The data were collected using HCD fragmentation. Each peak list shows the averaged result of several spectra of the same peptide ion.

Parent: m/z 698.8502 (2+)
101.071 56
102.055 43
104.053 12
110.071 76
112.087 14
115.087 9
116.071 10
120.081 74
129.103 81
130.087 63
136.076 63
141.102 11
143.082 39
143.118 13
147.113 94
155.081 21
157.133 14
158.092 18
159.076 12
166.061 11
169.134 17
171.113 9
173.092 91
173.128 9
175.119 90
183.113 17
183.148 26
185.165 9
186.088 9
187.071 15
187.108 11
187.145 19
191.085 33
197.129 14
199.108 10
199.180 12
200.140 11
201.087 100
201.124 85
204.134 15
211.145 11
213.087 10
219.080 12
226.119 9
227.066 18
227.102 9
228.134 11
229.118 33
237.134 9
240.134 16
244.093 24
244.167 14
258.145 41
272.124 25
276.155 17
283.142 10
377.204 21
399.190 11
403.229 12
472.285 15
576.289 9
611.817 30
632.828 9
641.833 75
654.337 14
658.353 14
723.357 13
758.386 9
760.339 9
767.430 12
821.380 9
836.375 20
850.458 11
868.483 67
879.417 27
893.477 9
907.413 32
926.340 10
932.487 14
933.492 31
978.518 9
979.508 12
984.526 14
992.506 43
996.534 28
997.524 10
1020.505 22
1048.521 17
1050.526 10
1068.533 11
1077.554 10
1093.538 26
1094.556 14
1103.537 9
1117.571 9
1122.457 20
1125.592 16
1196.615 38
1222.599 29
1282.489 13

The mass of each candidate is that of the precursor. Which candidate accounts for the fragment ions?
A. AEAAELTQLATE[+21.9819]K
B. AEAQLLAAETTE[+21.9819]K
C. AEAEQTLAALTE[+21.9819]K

AEAEQTLAALTE[+21.9819]K, choice C. Matched b and y ions per candidate: 6 for A, 7 for B and 10 for C.

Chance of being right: 0.99
Fragment annotation:
201.087,b2
147.113,y1
173.092,a2
129.103,y1-H2O
868.483,y8
130.087,y1-NH3
101.071,imm(Q)
102.055,imm(E)
1196.615,y11
996.534,y9
272.124,b3
1125.592,y10
654.337,y6
979.508,y9-NH3
767.430,y7
399.190,y3
850.458,y8-H2O
997.524,y9 13C
978.518,y9-H2O